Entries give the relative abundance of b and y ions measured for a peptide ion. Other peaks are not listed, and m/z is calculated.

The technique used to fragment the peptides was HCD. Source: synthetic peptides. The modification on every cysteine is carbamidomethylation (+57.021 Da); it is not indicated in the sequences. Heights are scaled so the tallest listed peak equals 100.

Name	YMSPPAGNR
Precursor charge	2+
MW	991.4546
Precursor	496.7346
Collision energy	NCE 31
| m/z | Height | annotation |
| :-: | :-: | :-: |
| 175.1190 | 8 | y1 |
| 257.6403 | 17 | y5++ |
| 295.1111 | 23 | b2 |
| 306.1666 | 60 | y6++ |
| 346.1833 | 4 | y3 |
| 382.1431 | 6 | b3 |
| 417.2205 | 10 | y4 |
| 514.2732 | 71 | y5 |
| 611.3260 | 55 | y6 |
| 698.3580 | 100 | y7 |
| 829.3985 | 11 | y8 |

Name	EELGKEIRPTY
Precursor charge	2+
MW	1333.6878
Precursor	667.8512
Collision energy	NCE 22
| m/z | Height | annotation |
| :-: | :-: | :-: |
| 182.0812 | 2 | y1 |
| 259.0925 | 34 | b2 |
| 372.1765 | 11 | b3 |
| 380.1816 | 24 | y3 |
| 429.1980 | 6 | b4 |
| 453.7558 | 6 | y7++ |
| 482.2665 | 22 | y8++ |
| 536.2827 | 23 | y4 |
| 538.8086 | 100 | y9++ |
| 557.2930 | 7 | b5 |
| 577.3142 | 14 | b10++ |
| 603.3299 | 31 | y10++ |
| 649.3668 | 37 | y5 |
| 686.3356 | 17 | b6 |
| 778.4094 | 59 | y6 |
| 799.4196 | 9 | b7 |
| 906.5043 | 15 | y7 |
| 955.5208 | 17 | b8 |
| 963.5258 | 44 | y8 |
| 1076.6099 | 14 | y9 |

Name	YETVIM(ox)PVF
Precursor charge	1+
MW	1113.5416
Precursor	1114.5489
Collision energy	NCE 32
| m/z | Height | annotation |
| :-: | :-: | :-: |
| 265.1547 | 19 | y2 |
| 293.1132 | 65 | b2 |
| 362.2074 | 95 | y3 |
| 394.1609 | 100 | b3 |
| 493.2293 | 42 | b4 |
| 509.2428 | 54 | y4 |
| 606.3134 | 20 | b5 |
| 753.3488 | 8 | b6 |

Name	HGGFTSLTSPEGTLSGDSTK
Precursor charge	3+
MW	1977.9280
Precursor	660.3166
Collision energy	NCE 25
| m/z | Height | annotation |
| :-: | :-: | :-: |
| 147.1128 | 1 | y1 |
| 248.1605 | 1 | y2 |
| 335.1925 | 3 | y3 |
| 350.6743 | 2 | b7++ |
| 399.1775 | 1 | b4 |
| 401.1981 | 10 | b8++ |
| 450.2195 | 1 | y4 |
| 500.2252 | 3 | b5 |
| 507.2409 | 9 | y5 |
| 546.2644 | 100 | y11++ |
| 557.7618 | 2 | b11++ |
| 586.2725 | 1 | b12++ |
| 587.2573 | 11 | b6 |
| 589.7804 | 26 | y12++ |
| 594.2729 | 21 | y6 |
| 636.7964 | 3 | b13++ |
| 640.3043 | 2 | y13++ |
| 700.3413 | 19 | b7 |
| 707.3570 | 10 | y7 |
| 736.8544 | 1 | b15++ |
| 801.3890 | 16 | b8 |
| 808.4047 | 7 | y8 |
| 865.4261 | 22 | y9 |
| 888.4210 | 31 | b9 |
| 994.4688 | 9 | y10 |
| 1091.5215 | 51 | y11 |
| 1114.5164 | 2 | b11 |
| 1178.5536 | 9 | y12 |
| 1272.5854 | 1 | b13 |
| 1279.6012 | 4 | y13 |

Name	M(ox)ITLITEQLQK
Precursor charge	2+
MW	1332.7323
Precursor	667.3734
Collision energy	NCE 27
| m/z | Height | annotation |
| :-: | :-: | :-: |
| 147.1128 | 6 | y1 |
| 261.1267 | 57 | b2 |
| 275.1714 | 7 | y2 |
| 362.1744 | 33 | b3 |
| 388.2554 | 7 | y3 |
| 430.2478 | 1 | y7++ |
| 475.2585 | 17 | b4 |
| 516.3140 | 9 | y4 |
| 588.3425 | 9 | b5 |
| 645.3566 | 12 | y5 |
| 689.3902 | 2 | b6 |
| 746.4043 | 66 | y6 |
| 859.4883 | 56 | y7 |
| 946.4914 | 2 | b8 |
| 972.5724 | 41 | y8 |
| 1059.5754 | 2 | b9 |
| 1073.6201 | 100 | y9 |
| 1186.7042 | 4 | y10 |

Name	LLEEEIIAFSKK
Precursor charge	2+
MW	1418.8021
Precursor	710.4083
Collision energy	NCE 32
| m/z | Height | annotation |
| :-: | :-: | :-: |
| 147.1128 | 10 | y1 |
| 227.1754 | 96 | b2 |
| 275.2078 | 13 | y2 |
| 356.2180 | 24 | b3 |
| 362.2398 | 33 | y3 |
| 403.7604 | 1 | y7++ |
| 468.2816 | 2 | y8++ |
| 485.2606 | 15 | b4 |
| 509.3082 | 36 | y4 |
| 532.8030 | 6 | y9++ |
| 580.3453 | 71 | y5 |
| 597.3243 | 21 | y10++ |
| 614.3032 | 23 | b5 |
| 653.8663 | 24 | y11++ |
| 693.4294 | 69 | y6 |
| 727.3873 | 10 | b6 |
| 806.5134 | 45 | y7 |
| 840.4713 | 2 | b7 |
| 911.5084 | 2 | b8 |
| 935.5560 | 45 | y8 |
| 1064.5986 | 60 | y9 |
| 1193.6412 | 100 | y10 |
| 1306.7253 | 13 | y11 |

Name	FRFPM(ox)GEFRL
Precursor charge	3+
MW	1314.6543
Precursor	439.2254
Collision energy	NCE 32
| m/z | Height | annotation |
| :-: | :-: | :-: |
| 226.1263 | 7 | b3++ |
| 274.6526 | 4 | b4++ |
| 288.2030 | 3 | y2 |
| 304.1768 | 35 | b2 |
| 348.1703 | 2 | b5++ |
| 376.6811 | 1 | b6++ |
| 433.2155 | 6 | y7++ |
| 435.2714 | 46 | y3 |
| 451.2452 | 100 | b3 |
| 564.3140 | 11 | y4 |
| 584.8002 | 6 | y9++ |
| 621.3355 | 62 | y5 |
| 695.3334 | 2 | b5 |
| 752.3549 | 3 | b6 |
| 768.3709 | 6 | y6 |

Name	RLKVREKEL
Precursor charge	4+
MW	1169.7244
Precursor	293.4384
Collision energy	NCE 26
| m/z | Height | annotation |
| :-: | :-: | :-: |
| 132.1019 | 39 | y1 |
| 249.1815 | 6 | b4++ |
| 270.1924 | 100 | b2 |
| 304.2030 | 43 | b7+++ |
| 327.2321 | 12 | b5++ |
| 337.6952 | 9 | y5++ |
| 347.2172 | 99 | b8+++ |
| 387.2294 | 99 | y6++ |
| 391.7534 | 27 | b6++ |
| 398.2874 | 26 | b3 |
| 451.2769 | 15 | y7++ |
| 455.8009 | 97 | b7++ |
| 674.3832 | 8 | y5 |
| 773.4516 | 9 | y6 |

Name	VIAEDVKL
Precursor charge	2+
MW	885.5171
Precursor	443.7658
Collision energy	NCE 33
| m/z | Height | annotation |
| :-: | :-: | :-: |
| 132.1019 | 24 | y1 |
| 213.1598 | 46 | b2 |
| 260.1969 | 98 | y2 |
| 284.1969 | 7 | b3 |
| 359.2653 | 31 | y3 |
| 378.2185 | 7 | b7++ |
| 474.2922 | 16 | y4 |
| 528.2664 | 7 | b5 |
| 603.3348 | 16 | y5 |
| 674.3719 | 100 | y6 |
| 755.4298 | 3 | b7 |
| 787.4560 | 22 | y7 |

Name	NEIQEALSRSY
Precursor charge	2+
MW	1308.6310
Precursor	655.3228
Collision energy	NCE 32
| m/z | Height | annotation |
| :-: | :-: | :-: |
| 182.0812 | 3 | y1 |
| 244.0928 | 86 | b2 |
| 269.1132 | 5 | y2 |
| 357.1768 | 32 | b3 |
| 425.2143 | 8 | y3 |
| 477.2380 | 1 | y8++ |
| 485.2354 | 2 | b4 |
| 512.2463 | 30 | y4 |
| 614.2780 | 3 | b5 |
| 625.3304 | 26 | y5 |
| 696.3675 | 48 | y6 |
| 825.4101 | 66 | y7 |
| 953.4687 | 100 | y8 |
| 1041.5323 | 4 | b9 |
| 1066.5527 | 43 | y9 |
| 1195.5953 | 1 | y10 |

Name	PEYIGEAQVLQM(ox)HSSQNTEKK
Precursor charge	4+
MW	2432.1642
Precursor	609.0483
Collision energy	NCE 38
| m/z | Height | annotation |
| :-: | :-: | :-: |
| 147.1128 | 19 | y1 |
| 227.1026 | 85 | b2 |
| 275.2078 | 34 | y2 |
| 374.2034 | 2 | y6++ |
| 390.1660 | 100 | b3 |
| 404.2504 | 7 | y3 |
| 445.2104 | 2 | y11+++ |
| 503.2500 | 28 | b4 |
| 505.2980 | 10 | y4 |
| 529.7649 | 14 | y9++ |
| 560.2715 | 24 | b5 |
| 603.2826 | 11 | y10++ |
| 619.3409 | 10 | y5 |
| 625.3073 | 3 | y16+++ |
| 644.3145 | 3 | y17+++ |
| 667.3119 | 7 | y11++ |
| 689.3141 | 63 | b6 |
| 723.8539 | 28 | y12++ |
| 736.3635 | 1 | y19+++ |
| 747.3995 | 5 | y6 |
| 760.3512 | 16 | b7 |
| 773.3881 | 13 | y13++ |
| 779.3777 | 3 | y20+++ |
| 834.4316 | 19 | y7 |
| 837.4174 | 2 | y14++ |
| 872.9360 | 2 | y15++ |
| 888.4098 | 14 | b8 |
| 921.4636 | 33 | y8 |
| 987.4782 | 2 | b9 |
| 1058.5225 | 26 | y9 |
| 1205.5579 | 6 | y10 |
| 1333.6165 | 1 | y11 |

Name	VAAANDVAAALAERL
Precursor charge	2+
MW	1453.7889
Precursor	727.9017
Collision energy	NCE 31
| m/z | Height | annotation |
| :-: | :-: | :-: |
| 171.1128 | 39 | b2 |
| 242.1499 | 41 | b3 |
| 288.2030 | 8 | y2 |
| 313.1870 | 10 | b4 |
| 417.2456 | 6 | y3 |
| 427.2299 | 3 | b5 |
| 488.2827 | 22 | y4 |
| 542.2569 | 14 | b6 |
| 601.3668 | 18 | y5 |
| 641.3253 | 4 | b7 |
| 672.4039 | 29 | y6 |
| 712.3624 | 2 | b8 |
| 743.4410 | 46 | y7 |
| 783.3995 | 1 | b9 |
| 814.4781 | 100 | y8 |
| 913.5466 | 34 | y9 |
| 1028.5735 | 26 | y10 |
| 1142.6165 | 43 | y11 |
| 1213.6536 | 22 | y12 |
| 1284.6907 | 14 | y13 |
| 1355.7278 | 3 | y14 |